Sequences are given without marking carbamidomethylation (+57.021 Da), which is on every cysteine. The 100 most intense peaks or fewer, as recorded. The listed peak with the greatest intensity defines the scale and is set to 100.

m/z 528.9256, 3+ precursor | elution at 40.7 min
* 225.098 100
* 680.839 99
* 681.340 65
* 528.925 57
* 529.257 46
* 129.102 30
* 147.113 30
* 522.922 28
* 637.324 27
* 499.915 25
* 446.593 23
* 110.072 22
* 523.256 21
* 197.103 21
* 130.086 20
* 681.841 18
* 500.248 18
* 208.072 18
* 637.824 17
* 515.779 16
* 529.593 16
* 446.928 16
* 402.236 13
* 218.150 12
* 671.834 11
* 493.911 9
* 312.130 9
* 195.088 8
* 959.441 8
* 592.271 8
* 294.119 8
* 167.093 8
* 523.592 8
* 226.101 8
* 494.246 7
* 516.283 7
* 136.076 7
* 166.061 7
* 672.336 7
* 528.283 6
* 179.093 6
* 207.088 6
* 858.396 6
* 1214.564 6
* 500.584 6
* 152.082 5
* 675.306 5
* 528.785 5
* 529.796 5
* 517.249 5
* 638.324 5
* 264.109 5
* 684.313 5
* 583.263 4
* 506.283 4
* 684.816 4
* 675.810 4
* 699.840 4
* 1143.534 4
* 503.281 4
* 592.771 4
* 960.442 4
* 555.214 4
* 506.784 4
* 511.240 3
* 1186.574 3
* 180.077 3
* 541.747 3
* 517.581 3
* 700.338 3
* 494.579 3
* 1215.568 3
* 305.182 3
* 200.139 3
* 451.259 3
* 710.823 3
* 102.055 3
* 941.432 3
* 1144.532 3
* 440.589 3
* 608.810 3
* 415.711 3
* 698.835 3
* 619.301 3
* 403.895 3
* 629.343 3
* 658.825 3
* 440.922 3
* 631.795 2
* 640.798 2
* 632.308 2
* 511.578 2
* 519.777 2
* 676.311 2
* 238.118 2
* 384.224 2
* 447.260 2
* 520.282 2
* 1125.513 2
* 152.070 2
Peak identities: 102.055 -> imm E, 110.072 -> imm H, 129.102 -> y_1-H2O, 130.086 -> y_1-NH3, 147.113 -> y_1, 197.103 -> a_2, 200.139 -> y_2-H2O, 207.088 -> b_2-H2O, 218.150 -> y_2, 225.098 -> b_2, 226.101 -> b_2+i, 294.119 -> b_3-H2O, 305.182 -> y_3, 312.130 -> b_3, 384.224 -> y_4-H2O, 402.236 -> y_4, 451.259 -> y_8^2, 499.915 -> y_14^3, 500.248 -> y_14^3+i, 500.584 -> y_14^3+2i, 503.281 -> y_5, 515.779 -> y_9^2, 516.283 -> y_9^2+i, 522.922 -> p-H2O^3, 523.256 -> p-H2O^3+i, 523.592 -> p-H2O^3+2i, 528.925 -> p^3, 529.257 -> p^3+i, 529.593 -> p^3+2i, 541.747 -> b_10^2, 555.214 -> b_6, 583.263 -> b_11-H2O^2, 592.271 -> b_11^2, 592.771 -> b_11^2+i, 608.810 -> y_11^2, 631.795 -> b_12-H2O^2, 637.324 -> y_12^2, 637.824 -> y_12^2+i, 638.324 -> y_12^2+2i, 640.798 -> b_12^2, 671.834 -> y_13-H2O^2, 672.336 -> y_13-H2O^2+i, 675.306 -> b_13-H2O^2, 675.810 -> b_13-H2O^2+i, 676.311 -> b_13-H2O^2+2i, 680.839 -> y_13^2, 681.340 -> y_13^2+i, 681.841 -> y_13^2+2i, 684.313 -> b_13^2, 684.816 -> b_13^2+i, 710.823 -> b_14-H2O^2
Potential peptides:
1) SHSGGEERLETPSAK: high
Elemental formula: C64H105N21O26 | Theoretical neutral mass: 1583.7540 Da | Mass error: +0.6 ppm | Matched intensity: 77% | Bond coverage: 11 of 14 | From protein: Long-chain specific acyl-CoA dehydrogenase, mitochondrial (ACADL, P28330) | Location: 28-42 | Species: Homo sapiens | Measured neutral mass: 1583.755 Da | Order not fixed by the main ion series: G5-E6, R8-E10

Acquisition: organism=Homo sapiens. Experimental condition: method: Q Exactive, LC-MS/MS. The peptide ions were fragmented by HCD.